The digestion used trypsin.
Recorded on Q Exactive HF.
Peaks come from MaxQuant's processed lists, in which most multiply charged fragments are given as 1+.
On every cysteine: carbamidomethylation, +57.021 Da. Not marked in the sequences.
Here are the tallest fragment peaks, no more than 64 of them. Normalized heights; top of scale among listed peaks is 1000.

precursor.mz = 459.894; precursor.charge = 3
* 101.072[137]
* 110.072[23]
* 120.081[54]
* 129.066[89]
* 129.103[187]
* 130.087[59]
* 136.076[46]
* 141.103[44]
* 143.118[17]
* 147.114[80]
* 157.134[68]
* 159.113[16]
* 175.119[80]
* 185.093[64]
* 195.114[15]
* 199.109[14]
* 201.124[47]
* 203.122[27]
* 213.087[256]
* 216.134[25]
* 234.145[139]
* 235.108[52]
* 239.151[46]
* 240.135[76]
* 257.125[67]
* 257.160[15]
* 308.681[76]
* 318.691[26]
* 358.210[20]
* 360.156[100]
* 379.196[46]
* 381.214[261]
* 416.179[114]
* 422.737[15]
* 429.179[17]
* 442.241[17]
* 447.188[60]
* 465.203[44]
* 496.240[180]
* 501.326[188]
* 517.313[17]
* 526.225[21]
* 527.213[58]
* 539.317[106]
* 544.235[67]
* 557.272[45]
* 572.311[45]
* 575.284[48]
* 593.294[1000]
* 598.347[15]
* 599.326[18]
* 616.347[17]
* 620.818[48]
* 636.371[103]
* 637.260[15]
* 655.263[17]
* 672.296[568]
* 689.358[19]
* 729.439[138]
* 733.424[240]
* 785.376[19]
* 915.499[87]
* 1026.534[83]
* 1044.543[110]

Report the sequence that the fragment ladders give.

Neutral mass 1376.660 Da (precursor m/z 459.894, 3+).

y ions read from the C-terminal end; the starting point is water plus a proton (19.018):
y1 147.114: +128.096 = K
y2 234.145: +87.031 = S
y3 381.214: +147.069 = F
y4 496.240: +115.026 = D
y5 593.294: +97.054 = P
What is left from the last y ion to MH+: 784.37 = a gap, not read here

b ladder, read from the N-terminal end, beginning with a proton (1.007):
b ion 129.066: +128.059 = a gap that may be Q, or A + G (this step gives no order)
b ion 257.125: +128.059 = Q
b ion 442.241: +185.116 = a gap that may be G + K (this step gives no order)
b ion 557.272: +115.031 = D
b ion 672.296: +115.024 = D
b ion 785.376: +113.080 = L/I

Putting the steps together: [128.059 Da]Q[185.116 Da]DDLPDFSK. This is not a full sequence. Each L may be isoleucine.

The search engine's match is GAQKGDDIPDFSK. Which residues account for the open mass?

128.059: GA, 128.059 by calculation
185.116: KG, 185.116 by calculation
Peptide mass: 1376.657 Da (calculated).

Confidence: very high, 99%
Fragment annotation:
mz,ion
147.114,y1
234.145,y2
381.214,y3
496.240,y4
593.294,y5
129.066,b2
257.125,b3
442.241,b5
557.272,b6
672.296,b7
785.376,b8
129.103,y1-H2O
130.087,y1-NH3
216.134,y2-H2O
575.284,y5-H2O
689.358,y6-NH3
655.263,b7-NH3
101.072,a2
185.093,internal-PD-CO
213.087,internal-PD
235.108,internal-FS
257.160,internal-QK
360.156,internal-PDF
416.179,internal-KGDD
447.188,internal-PDFS
120.081,imm. F